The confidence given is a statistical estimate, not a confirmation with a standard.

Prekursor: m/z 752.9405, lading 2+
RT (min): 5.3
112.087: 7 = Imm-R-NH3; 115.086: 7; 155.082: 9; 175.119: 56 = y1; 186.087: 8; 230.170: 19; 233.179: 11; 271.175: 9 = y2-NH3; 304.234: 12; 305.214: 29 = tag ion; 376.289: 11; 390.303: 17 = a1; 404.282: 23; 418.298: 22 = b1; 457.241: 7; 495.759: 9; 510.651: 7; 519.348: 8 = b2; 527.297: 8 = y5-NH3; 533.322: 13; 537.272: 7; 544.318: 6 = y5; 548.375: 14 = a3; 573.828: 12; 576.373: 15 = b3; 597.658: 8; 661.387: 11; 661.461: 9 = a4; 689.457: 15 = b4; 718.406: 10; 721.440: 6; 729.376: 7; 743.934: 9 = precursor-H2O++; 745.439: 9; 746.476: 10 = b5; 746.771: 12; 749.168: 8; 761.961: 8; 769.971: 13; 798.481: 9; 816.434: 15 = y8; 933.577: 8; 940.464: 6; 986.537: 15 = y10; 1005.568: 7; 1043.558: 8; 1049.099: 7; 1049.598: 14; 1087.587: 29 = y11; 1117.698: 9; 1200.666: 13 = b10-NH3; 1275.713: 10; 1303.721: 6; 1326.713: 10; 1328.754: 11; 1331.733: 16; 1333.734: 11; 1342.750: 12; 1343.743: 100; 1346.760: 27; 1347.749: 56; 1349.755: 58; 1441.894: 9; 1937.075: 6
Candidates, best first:
1. [+304.2071]-LTGLGQSNAALR 0.99
Modified residues: a TMTpro tag on the N-terminus | Formula: C58[13C]7H114N18[15N]2O20 | Mass error: -1.9 ppm | Matched intensity: 32% | Backbone bonds with an ion: 7 of 11 | Organism: Homo sapiens | Neutral mass: 1503.866 Da

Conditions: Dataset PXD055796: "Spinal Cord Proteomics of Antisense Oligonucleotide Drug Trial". Species of origin: Homo sapiens. The sample: run type: fraction series; material: spinal cord tissue; extract: high-pH reversed-phase peptide fraction; fraction: 06. Proteins were proteolysed with trypsin. Instrument and fragmentation method: Orbitrap Astral, HCD.